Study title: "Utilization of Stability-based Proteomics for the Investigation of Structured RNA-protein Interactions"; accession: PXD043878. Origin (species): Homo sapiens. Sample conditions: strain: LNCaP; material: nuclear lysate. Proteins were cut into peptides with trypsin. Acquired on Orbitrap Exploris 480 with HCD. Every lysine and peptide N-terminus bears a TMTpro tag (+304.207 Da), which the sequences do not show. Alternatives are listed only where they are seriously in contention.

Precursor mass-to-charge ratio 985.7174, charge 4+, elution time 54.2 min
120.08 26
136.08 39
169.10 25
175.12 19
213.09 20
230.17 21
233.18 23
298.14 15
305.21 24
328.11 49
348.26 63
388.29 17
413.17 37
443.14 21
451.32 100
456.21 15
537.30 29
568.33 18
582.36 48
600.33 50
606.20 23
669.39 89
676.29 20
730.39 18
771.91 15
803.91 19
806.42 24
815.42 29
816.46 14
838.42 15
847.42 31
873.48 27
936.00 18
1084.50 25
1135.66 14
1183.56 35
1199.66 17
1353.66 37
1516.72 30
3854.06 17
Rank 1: M[Oxidation]EKGEPYM[Oxidation]SIQPAEDPDDYDDGFSMK, fairly high
Error: +1.2 ppm
Explained intensity: 61%
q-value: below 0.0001
Protein match: SWI/SNF-related matrix-associated actin-dependent regulator of chromatin subfamily E member 1 (SMARCE1, Q969G3)
Residues: 164-189
Protein's organism: Homo sapiens
Stretches of unproven order: M1-E5, P6-Y7, I10-D21
Annotation: 451.32 (y1+); 669.39 (y3+); 600.33 (b5++); 328.11 (internal DPD); 582.36 (y2+); 136.08 (immonium Y); 413.17 (internal PAED); 847.42 (b9++); 873.48 (y5+); 120.08 (immonium F); 169.10 (internal PA); 305.21 (cleaved tag); 606.20 (internal PDDYD); 443.14 (internal DPDD); 213.09 (internal DP); 803.91 (b8++); 730.39 (b7++); 1199.66 (b5+); 298.14 (internal PAE); 838.42 (b9-H2O++); 1135.66 (b5-CH4SO+); 816.46 (y4+)